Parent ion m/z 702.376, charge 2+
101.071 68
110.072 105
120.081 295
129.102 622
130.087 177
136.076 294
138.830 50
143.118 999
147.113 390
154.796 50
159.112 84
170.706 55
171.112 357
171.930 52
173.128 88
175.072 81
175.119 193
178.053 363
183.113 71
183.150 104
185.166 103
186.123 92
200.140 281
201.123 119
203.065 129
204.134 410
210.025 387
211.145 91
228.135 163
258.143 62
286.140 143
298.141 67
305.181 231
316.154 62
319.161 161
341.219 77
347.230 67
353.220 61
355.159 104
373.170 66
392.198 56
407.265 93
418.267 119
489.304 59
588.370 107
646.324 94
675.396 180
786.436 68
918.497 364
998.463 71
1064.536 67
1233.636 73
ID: GIDSLDQSVALSAK (confidence 99%)
Mods: none
Backbone bonds with an ion: 10 of 13
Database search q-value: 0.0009
Observed mass: 1402.737 Da
Residues the ladder does not order: G1-I2, D6-Q7, S12-A13
Explained peaks: 143.12 [a2+]; 129.10 [y1-H2O+]; 147.11 [y1+]; 918.50 [y9+]; 171.11 [b2+]; 200.14 [y2-H2O+]; 305.18 [y3+]; 675.40 [y7+]; 130.09 [y1-NH3+]; 286.14 [b3+]; 203.07 [int. DS]; 201.12 [y2-NH3+]; 418.27 [y4+]; 588.37 [y6+]; 355.16 [b4-H2O+]; 175.07 [int. DS-CO]; 1233.64 [y12+]; 101.07 [imm. Q]; 786.44 [y8-NH3+]; 373.17 [b4+]; 258.14 [a3+]; 489.30 [y5+]

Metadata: enzyme=trypsin. Run on Orbitrap Fusion. These are deconvoluted peaks, so an ion of higher charge, the precursor included, can appear at its 1+ m/z.